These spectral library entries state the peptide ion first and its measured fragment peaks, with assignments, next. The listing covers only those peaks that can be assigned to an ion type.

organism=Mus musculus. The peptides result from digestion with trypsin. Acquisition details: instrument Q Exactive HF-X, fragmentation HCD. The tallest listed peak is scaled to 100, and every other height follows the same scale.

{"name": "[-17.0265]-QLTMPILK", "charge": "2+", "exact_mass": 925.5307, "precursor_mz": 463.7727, "data": [[70.066,10,"imm. P"],[74.061,32,"imm. T"],[86.097,100,"imm. L/I"],[104.053,21,"imm. M"],[147.113,19,"y1"],[197.129,31,"a2"],[260.197,38,"y2"],[326.170,38,"b3"],[470.333,86,"y4"],[601.374,11,"y5"],[702.424,11,"y6"]]}
Probability: 99%